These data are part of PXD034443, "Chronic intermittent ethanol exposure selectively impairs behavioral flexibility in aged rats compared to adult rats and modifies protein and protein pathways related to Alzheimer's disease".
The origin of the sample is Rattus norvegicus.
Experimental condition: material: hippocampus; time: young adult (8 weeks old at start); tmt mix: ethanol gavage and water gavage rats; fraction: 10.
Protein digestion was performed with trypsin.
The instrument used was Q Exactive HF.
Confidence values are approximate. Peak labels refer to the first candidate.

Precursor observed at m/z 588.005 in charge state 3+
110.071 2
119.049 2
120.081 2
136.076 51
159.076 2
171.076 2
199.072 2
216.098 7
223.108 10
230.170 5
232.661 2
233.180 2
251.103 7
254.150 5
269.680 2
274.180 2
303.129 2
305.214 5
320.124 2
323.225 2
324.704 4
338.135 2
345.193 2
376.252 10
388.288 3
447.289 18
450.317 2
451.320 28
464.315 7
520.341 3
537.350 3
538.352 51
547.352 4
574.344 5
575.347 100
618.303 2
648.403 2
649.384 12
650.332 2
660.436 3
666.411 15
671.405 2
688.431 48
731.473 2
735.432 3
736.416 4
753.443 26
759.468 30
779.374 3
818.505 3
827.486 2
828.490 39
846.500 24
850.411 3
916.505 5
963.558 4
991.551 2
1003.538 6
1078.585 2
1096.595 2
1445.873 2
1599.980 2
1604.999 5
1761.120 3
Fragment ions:
mz,ion
575.347,b3
136.076,Y immonium
538.352,y2
688.431,b4
828.490,b6-H2O
759.468,b5
451.320,y1
753.443,y4
846.500,b6
447.289,b2
666.411,y3
649.384,y3-NH3
376.252,b1
223.108,int. SY-CO
216.098,int. SQ
251.103,int. SY
1003.538,y6
305.214,intact tag
916.505,y5
324.704,y3-H2O++
547.352,a3
736.416,y4-NH3
735.432,y4-H2O
660.436,a4
818.505,a6
520.341,y2-H2O
991.551,b7-H2O
648.403,y3-H2O
159.076,int. AS
338.135,int. SYS
1078.585,b8-H2O
320.124,int. SYS-H2O
269.680,y2++
303.129,int. SQS
1096.595,b8
671.405,b4-NH3
731.473,a5
Likeliest peptide: (+304.21)-AAQLASYSQSK(+304.21)
Assignment confidence: near certain, 99%
PTMs: a TMTpro tag on the N-terminus and a TMTpro tag on K11 | Theoretical neutral mass: 1760.9918 Da | Bonds covered: 10 of 10 | Measured neutral mass: 1760.993 Da | Peptide ends: one end was not made by the enzyme | Stretches of unproven order: none